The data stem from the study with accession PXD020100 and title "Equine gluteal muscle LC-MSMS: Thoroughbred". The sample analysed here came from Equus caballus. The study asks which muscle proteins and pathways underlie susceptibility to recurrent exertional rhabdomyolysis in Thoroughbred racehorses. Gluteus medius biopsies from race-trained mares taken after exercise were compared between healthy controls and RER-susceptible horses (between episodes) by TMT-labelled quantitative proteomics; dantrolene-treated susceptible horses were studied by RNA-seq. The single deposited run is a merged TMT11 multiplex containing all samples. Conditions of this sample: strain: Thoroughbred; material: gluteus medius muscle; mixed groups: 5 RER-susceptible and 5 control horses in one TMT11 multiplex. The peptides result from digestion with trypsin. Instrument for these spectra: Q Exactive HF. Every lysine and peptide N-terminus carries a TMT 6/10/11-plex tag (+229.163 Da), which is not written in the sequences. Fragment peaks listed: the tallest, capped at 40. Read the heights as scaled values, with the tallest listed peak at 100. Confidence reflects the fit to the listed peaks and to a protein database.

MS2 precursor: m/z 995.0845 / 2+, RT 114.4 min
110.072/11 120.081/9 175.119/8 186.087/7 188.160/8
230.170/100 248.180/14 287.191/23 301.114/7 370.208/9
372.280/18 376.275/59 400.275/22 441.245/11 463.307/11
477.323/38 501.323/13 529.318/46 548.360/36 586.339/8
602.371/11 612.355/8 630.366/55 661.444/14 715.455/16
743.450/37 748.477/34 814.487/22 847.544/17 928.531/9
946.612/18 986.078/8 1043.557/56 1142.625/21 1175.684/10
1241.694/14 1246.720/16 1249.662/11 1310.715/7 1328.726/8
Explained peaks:
y1	376.275
y2	477.323
y3	548.360
y4	661.444
y5	748.477
y6	847.544
y7	946.612
y9	1175.684
y10	1246.720
b1	287.191
b2	400.275
b3	529.318
b4	630.366
b5	743.450
b6	814.487
b7	928.531
b8	1043.557
b9	1142.625
b10	1241.694
b11	1328.726
b4-H2O	612.355
b11-H2O	1310.715
a2	372.280
a3	501.323
a4	602.371
a5	715.455
precursor-H2O 2+	986.078
internal AN	186.087
internal AND	301.114
cleaved tag	230.170
Potential peptides:
  GLETIANDVVSLATK (secure)
Theoretical neutral mass: 1988.1560 Da
Error: -0.8 ppm
Explained intensity: 88%
Neutral mass: 1988.154 Da